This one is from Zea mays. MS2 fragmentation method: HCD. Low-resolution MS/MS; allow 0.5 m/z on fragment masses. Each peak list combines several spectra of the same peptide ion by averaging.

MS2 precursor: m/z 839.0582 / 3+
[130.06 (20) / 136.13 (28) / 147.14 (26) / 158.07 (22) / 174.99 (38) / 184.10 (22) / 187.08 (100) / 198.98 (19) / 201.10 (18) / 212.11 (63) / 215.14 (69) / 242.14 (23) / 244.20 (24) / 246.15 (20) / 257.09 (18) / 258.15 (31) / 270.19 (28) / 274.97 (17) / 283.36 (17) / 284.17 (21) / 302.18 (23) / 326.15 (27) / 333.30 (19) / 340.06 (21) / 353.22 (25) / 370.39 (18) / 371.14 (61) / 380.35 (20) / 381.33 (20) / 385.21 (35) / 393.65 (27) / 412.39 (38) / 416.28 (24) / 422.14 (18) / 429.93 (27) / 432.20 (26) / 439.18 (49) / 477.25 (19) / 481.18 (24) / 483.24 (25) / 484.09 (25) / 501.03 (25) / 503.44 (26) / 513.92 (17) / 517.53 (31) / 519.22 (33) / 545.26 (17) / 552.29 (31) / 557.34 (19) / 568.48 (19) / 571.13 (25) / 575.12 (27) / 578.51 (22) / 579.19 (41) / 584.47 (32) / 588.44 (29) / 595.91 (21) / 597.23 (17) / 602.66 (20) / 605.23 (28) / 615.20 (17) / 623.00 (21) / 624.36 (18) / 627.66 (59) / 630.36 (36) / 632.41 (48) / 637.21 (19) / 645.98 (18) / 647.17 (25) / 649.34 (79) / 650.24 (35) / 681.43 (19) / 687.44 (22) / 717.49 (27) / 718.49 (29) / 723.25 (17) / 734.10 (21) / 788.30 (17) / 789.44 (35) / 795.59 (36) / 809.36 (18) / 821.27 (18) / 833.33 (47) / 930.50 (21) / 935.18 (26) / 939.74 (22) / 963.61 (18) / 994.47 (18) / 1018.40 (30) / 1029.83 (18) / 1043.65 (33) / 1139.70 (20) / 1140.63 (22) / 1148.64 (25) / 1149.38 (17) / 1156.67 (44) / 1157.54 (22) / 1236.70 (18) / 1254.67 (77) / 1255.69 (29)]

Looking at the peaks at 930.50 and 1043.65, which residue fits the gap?
The gap is 113.15, which matches leucine or isoleucine (L/I), residue mass 113.08.

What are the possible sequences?
DVSSIQSTSNELPNINS[Phospho]PLYEK (0.99)

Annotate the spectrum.
y(1) +K (147.14); y(3) +YE (439.18); y(4) +L (552.29); y(5) +P (649.34); y(7) +NS[Phospho] (930.50); y(8) +I (1043.65); y(9) +N (1157.54); y(10) +P (1254.67); b(2) +DV (215.14); b(3) +S (302.18); b(6) +SIQ (630.36); b(11) (1148.64); y(5)-NH3 (632.41); y(6)-H3PO4 (718.49); y(10)-H3PO4 (1156.67); b(3)-H2O (284.17); b(4)-H2O (371.14); a(2) (187.08); prec-H2O^3 (833.33); immonium Y (136.13); y(5)+i (650.24); y(10)+i (1255.69)

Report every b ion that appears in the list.
b2, b3, b6 and b11.